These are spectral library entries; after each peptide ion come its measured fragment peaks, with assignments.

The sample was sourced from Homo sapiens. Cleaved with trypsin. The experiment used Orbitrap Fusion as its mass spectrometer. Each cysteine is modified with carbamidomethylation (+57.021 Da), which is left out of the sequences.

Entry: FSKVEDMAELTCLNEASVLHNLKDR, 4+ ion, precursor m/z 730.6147
<peaks>
1152.653  31 y10
1149.768  23
1096.339  24
1038.461  35 b9 isotope
1037.464  32 b9
895.511  36 y7
885.455  65 y15^2
876.942  26 y15-NH3^2
862.445  30
837.387  24 b7
834.927  39 y14^2
782.430  43 y6
754.912  47 y13^2
698.370  37 y12^2
645.372  34 y5
641.349  38 y11^2
624.144  24
512.186  22
487.995  22
426.426  20
406.747  20
342.202  24
342.179  30
294.181  31
281.113  44
264.785  23
243.109  48
229.663  16
193.304  19
175.119  34 y1
173.481  100
160.117  15
148.425  16
144.571  16
133.043  16 immonium C(cam)
132.077  14
129.102  39
120.081  74 immonium F
</peaks>
Match probability: 0.99